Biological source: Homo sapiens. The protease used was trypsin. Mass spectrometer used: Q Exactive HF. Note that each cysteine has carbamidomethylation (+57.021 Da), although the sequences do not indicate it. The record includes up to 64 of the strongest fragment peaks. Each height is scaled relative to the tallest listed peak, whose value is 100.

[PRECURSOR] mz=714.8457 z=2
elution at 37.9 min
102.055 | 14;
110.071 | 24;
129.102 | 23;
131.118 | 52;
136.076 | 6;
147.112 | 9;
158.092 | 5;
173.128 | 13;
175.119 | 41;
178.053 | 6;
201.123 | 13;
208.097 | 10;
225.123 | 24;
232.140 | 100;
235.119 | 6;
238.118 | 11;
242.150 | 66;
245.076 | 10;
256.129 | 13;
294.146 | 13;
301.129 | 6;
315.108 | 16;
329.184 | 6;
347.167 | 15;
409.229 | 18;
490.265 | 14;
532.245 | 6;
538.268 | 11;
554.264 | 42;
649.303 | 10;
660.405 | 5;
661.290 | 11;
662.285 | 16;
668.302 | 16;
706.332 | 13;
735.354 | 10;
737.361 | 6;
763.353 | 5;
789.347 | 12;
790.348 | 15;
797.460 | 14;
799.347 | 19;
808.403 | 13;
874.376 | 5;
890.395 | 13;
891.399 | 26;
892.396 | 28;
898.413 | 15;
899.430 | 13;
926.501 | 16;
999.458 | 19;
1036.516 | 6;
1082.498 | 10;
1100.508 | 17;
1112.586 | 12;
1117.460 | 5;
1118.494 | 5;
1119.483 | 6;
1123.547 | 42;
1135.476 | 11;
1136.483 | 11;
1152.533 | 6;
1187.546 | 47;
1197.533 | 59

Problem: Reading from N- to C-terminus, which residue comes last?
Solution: Lysine, symbol K.

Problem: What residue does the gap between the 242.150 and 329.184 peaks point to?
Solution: The residue mass of serine (S) is 87.032, which matches the gap of 87.034.

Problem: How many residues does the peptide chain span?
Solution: 12 residues in total.

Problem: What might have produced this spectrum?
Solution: LQSTTVMNPYM[Oxidation]K, probability 99%

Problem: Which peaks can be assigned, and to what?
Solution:
129.102	y1-H2O
136.076	Imm-Y
147.112	y1
225.123	b2-NH3
242.150	b2
294.146	y2
329.184	b3
490.265	y4-CH4SO
554.264	y4
649.303	y11-H2O^2+
668.302	y5
706.332	precursor-NH3^2+
799.347	y6
898.413	y7
999.458	y8
1036.516	y9-CH4SO
1082.498	y9-H2O
1100.508	y9
1123.547	y10-CH4SO
1187.546	y10